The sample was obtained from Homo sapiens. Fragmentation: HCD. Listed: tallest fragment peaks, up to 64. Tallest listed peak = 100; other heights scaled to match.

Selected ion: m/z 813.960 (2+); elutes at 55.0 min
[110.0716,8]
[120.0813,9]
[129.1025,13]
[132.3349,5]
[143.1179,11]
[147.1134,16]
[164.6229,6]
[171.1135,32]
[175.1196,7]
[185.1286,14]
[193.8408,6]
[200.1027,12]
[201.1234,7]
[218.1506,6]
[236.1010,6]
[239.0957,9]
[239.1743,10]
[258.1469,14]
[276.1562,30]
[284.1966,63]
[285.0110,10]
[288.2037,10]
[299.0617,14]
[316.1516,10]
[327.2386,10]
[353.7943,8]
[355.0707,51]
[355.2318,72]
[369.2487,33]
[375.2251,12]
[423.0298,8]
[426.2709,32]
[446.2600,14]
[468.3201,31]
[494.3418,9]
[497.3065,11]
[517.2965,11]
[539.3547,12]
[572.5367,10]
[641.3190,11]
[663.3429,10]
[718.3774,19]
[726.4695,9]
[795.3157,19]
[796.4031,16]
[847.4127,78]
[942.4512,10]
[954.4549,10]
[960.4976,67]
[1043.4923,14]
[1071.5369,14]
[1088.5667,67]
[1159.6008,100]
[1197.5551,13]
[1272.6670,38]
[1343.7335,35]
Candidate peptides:
* AVLALAQIENSAAVQ[Deamidated]K - near certain, 99%
Modified residues: deamidation on Q15
Formula: C71H123N19O24
Calculated monoisotopic mass: 1625.8988 Da
Bonds covered: 13 of 15
Measured neutral mass: 1625.905 Da
Order not fixed by the main ion series: A1-V2, N10-S11
Explained peaks: 129.1025 -> y1-H2O; 143.1179 -> a2; 147.1134 -> y1; 171.1135 -> b2; 185.1286 -> LA internal; 200.1027 -> AQ internal; 258.1469 -> y2-H2O; 276.1562 -> y2; 284.1966 -> b3; 327.2386 -> a4; 355.2318 -> b4; 369.2487 -> LALA internal; 375.2251 -> y3; 426.2709 -> LAQI internal; 446.2600 -> y4; 468.3201 -> b5; 517.2965 -> y5; 539.3547 -> b6; 718.3774 -> y7; 847.4127 -> y8; 960.4976 -> y9; 1071.5369 -> y10-NH3; 1088.5667 -> y10; 1159.6008 -> y11; 1272.6670 -> y12; 1343.7335 -> y13